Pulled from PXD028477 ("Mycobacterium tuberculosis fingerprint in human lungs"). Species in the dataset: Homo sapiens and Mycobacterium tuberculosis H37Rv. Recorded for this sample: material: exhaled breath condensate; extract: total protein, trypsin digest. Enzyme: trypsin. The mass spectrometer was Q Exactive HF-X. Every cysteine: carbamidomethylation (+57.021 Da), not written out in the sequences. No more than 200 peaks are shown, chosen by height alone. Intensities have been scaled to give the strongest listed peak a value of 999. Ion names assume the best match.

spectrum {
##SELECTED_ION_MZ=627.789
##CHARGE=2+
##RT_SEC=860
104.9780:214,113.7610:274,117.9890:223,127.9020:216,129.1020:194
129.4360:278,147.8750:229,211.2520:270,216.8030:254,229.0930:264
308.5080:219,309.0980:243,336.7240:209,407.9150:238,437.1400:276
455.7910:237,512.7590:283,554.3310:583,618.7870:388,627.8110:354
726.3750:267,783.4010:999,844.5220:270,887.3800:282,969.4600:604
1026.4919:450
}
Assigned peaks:
129.10  y1-H2O
229.09  b3
554.33  y6
618.79  prec-H2O++
726.38  y8
783.40  y9
969.46  y11
1026.49  y12
Putative peptide: GGNGGEGGDGPPGVK
Assignment confidence: very likely, 90%
Modifications: none; Share of listed intensity explained: 45%; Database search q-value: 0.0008; Observed mass: 1253.563 Da